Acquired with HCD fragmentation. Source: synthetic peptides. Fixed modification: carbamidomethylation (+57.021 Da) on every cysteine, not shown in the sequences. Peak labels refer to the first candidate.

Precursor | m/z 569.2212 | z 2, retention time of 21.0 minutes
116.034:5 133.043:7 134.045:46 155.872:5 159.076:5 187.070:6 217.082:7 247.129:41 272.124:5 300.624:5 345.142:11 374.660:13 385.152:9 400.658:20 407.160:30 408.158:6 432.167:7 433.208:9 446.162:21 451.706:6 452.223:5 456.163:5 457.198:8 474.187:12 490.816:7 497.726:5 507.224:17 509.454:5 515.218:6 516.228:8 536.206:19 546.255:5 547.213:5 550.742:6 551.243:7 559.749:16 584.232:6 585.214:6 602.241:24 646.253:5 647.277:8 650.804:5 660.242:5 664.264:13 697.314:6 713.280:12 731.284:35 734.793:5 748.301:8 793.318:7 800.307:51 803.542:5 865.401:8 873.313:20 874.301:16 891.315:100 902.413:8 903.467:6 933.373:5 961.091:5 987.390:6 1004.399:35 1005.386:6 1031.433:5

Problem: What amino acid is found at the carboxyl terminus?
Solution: D, aspartate.

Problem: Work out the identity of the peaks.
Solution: {"134.045": "y1 +D", "247.129": "y2 +L", "407.160": "y3 +C", "536.206": "y4 +E", "664.264": "y5 +Q", "159.076": "b2 +AS", "345.142": "b4 +GE", "474.187": "b5 +E", "602.241": "b6 +Q", "731.284": "b7 +E", "891.315": "b8 +C", "1004.399": "b9 +L", "116.034": "y1-H2O", "646.253": "y5-H2O", "584.232": "b6-H2O", "585.214": "b6-NH3", "713.280": "b7-H2O", "873.313": "b8-H2O", "187.070": "internal-GE", "133.043": "imm(C(cam))"}

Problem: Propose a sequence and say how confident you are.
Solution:
1. ASGEEQECLD - 0.99